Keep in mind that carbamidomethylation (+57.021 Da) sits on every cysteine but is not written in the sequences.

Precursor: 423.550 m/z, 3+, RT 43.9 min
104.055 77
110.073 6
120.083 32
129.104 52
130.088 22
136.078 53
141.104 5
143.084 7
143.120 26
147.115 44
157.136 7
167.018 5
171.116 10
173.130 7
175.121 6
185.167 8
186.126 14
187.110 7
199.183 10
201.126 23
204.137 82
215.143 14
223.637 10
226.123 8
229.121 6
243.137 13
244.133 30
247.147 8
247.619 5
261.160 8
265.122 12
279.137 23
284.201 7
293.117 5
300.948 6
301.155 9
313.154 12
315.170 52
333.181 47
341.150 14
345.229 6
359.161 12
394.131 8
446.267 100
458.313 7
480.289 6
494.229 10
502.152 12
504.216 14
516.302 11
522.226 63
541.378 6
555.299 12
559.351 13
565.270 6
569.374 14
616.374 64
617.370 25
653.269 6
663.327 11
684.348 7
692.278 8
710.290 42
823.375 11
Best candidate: KDDYMGIIEGK - very strong, 99%
Mods: none
Share of listed intensity explained: 74%
Bond coverage: 9 of 10
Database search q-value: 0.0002
Precursor neutral mass: 1267.628 Da
Annotated peaks:
immonium M	104.055
y1-18	129.104
y1-17	130.088
immonium Y	136.078
internal-GI-28	143.120
y1	147.115
internal-GI	171.116
y2-18	186.126
y2-17	187.110
y2	204.137
internal-IE-28	215.143
y4(2+)	223.637
b2-18	226.123
internal-IE	243.137
b2	244.133
internal-GII	284.201
y3-18	315.170
y3	333.181
b3-18	341.150
b3	359.161
internal-DDY	394.131
y4	446.267
a4	494.229
b4-18	504.216
b4	522.226
y5	559.351
y6	616.374
b5	653.269
b6-18	692.278
b6	710.290
b7	823.375

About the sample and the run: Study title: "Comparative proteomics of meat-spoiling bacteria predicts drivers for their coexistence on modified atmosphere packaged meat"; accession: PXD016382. Sample conditions: material: bacterial cells; medium: meat simulation medium; time: exponential growth phase. For digestion, trypsin was used. Acquisition: HCD on Q Exactive HF-X.